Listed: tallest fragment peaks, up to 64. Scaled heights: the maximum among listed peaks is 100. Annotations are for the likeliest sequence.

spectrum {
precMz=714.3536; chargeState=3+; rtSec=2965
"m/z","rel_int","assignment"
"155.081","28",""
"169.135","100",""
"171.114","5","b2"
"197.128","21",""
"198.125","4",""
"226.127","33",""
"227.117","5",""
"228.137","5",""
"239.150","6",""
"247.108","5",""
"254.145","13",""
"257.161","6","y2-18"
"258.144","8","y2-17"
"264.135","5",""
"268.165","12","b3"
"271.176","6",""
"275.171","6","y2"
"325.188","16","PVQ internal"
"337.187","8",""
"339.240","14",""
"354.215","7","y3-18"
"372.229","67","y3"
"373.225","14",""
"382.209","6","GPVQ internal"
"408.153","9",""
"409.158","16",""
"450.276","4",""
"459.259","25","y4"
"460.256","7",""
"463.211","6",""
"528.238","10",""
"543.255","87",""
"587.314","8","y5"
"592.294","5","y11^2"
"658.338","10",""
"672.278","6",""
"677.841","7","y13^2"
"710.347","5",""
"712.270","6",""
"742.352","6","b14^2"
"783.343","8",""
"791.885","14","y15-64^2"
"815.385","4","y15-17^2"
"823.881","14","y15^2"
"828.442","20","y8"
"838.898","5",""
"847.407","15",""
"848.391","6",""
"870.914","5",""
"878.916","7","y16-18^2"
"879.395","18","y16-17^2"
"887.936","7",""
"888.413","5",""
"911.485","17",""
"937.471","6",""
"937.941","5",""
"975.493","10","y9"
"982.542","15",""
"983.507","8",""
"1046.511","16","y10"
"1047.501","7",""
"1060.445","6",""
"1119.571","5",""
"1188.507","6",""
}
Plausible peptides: {"LGPVQYEGNHAM(+15.99)LGAQSPQK": "99%"}
PTMs: oxidation on M12; Molecular formula: C92H145N27O30S; Explained intensity: 34%; Bond coverage: 13 of 19; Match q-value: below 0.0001; Source protein: ATP-dependent zinc metalloprotease FtsH (ftsH, O69076); Protein positions: 546-565; Stretches of unproven order: L1-G2, V4-Q5, Y6-E7, G8-N9, L13-G14, Q19-K20

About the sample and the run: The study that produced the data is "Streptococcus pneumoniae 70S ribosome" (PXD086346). Sampled organism(s): Streptococcus pneumoniae TIGR4. The sample: strain: TIGR4; material: purified 70S ribosome; extract: in-gel trypsin digest, three gel slices. Proteins were subjected to digestion with trypsin. The instrument in this experiment was Q Exactive HF.